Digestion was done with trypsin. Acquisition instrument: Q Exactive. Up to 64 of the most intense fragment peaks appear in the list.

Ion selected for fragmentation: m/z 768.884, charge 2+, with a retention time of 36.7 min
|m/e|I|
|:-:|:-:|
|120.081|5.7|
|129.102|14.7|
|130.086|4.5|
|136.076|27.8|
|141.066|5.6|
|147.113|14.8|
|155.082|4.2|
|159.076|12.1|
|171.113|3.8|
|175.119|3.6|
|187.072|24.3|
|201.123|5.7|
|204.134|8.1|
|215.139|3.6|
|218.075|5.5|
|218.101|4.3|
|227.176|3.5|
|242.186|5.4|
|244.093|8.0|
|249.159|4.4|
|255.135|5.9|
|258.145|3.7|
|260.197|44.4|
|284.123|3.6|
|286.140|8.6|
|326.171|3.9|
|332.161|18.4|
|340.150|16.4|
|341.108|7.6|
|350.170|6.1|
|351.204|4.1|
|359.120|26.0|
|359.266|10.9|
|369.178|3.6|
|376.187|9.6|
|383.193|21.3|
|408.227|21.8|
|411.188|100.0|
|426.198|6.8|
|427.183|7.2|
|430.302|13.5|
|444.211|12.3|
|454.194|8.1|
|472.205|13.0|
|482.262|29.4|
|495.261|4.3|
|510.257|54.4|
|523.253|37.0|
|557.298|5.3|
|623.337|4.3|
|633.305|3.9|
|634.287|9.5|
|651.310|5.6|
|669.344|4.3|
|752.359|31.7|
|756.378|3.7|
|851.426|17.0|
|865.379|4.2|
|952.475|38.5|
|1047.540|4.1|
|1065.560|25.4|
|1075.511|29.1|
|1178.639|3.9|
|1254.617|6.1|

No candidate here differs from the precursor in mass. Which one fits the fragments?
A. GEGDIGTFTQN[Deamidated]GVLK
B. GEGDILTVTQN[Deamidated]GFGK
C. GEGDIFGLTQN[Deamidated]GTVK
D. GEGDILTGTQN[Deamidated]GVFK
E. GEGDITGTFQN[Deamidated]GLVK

B (GEGDILTVTQN[Deamidated]GFGK). Totals of matched b and y ions: 9 for A, 15 for B, 7 for C, 9 for D and 8 for E.

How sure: secure, 99%
Labelled peaks: 147.113 [y1], 204.134 [y2], 351.204 [y3], 408.227 [y4], 523.253 [y5], 651.310 [y6], 752.359 [y7], 851.426 [y8], 952.475 [y9], 1065.560 [y10], 1178.639 [y11], 187.072 [b2], 244.093 [b3], 359.120 [b4], 472.205 [b5], 129.102 [y1-H2O], 130.086 [y1-NH3], 634.287 [y6-NH3], 1047.540 [y10-H2O], 341.108 [b4-H2O], 454.194 [b5-H2O], 159.076 [a2], 444.211 [a5], 286.140 [internal-GDI], 120.081 [Imm-F]